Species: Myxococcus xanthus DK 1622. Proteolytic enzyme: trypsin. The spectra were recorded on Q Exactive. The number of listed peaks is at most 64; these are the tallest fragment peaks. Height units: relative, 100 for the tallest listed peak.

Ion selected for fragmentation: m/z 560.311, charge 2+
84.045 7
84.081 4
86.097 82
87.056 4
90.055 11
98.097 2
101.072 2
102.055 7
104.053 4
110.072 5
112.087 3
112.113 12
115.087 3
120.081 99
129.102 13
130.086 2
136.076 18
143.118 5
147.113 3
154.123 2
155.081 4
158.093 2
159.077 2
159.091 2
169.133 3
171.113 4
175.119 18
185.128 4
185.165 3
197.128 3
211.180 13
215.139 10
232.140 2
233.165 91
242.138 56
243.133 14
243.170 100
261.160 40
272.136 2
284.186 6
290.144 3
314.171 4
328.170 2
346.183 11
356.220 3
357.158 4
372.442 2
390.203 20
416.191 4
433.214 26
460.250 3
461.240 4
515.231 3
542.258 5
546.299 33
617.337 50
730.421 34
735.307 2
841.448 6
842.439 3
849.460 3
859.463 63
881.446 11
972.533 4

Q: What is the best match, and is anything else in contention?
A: FLELALSGNR 99%

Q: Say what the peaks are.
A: 120.081 immonium F, 233.165 a2, 86.097 immonium L/I, 859.463 y8, 617.337 y6, 261.160 b2, 730.421 y7, 546.299 y5, 433.214 y4, 390.203 b3, 175.119 y1, 243.133 int LE, 346.183 y3, 215.139 int LE-CO, 84.045 immonium E-H2O, 102.055 immonium E, 841.448 y8-H2O, 416.191 y4-NH3, 314.171 int ELA, 185.128 int LA, 87.056 immonium N, 356.220 int LEL, 842.439 y8-NH3, 112.087 immonium R-NH3, 272.136 y2-NH3, 328.170 y3-H2O, 158.093 y1-NH3

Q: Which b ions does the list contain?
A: b2 and b3.

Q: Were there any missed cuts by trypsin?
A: No site was missed.